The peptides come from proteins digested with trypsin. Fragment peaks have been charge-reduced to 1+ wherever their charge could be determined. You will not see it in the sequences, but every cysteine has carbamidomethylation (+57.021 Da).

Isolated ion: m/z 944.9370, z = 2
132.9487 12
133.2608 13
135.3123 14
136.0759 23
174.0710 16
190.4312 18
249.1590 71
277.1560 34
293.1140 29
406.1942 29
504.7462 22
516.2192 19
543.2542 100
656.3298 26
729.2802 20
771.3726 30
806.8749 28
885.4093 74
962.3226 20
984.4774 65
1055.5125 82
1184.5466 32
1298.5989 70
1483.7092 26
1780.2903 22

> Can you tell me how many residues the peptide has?
Number of residues: 17.

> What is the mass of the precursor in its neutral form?
1887.859 Da, which is the difference m/z − 1.00728 multiplied by 2.

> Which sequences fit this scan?
* IYENANEAVNDIHDGSK, very strong, 99%

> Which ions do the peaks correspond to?
136.0759 imm Y | 249.1590 a2 | 277.1560 b2 | 293.1140 int(YE) | 406.1942 b3 | 543.2542 y5 | 656.3298 y6 | 771.3726 y7 | 806.8749 y15^2 | 885.4093 y8 | 984.4774 y9 | 1055.5125 y10 | 1184.5466 y11 | 1298.5989 y12 | 1483.7092 b13

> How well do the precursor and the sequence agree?
Expected m/z 944.9372; deviation -0.2 ppm.

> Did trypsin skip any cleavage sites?
It has none.

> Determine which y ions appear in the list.
y5, y6, y7, y8, y9, y10, y11, y12 and y15.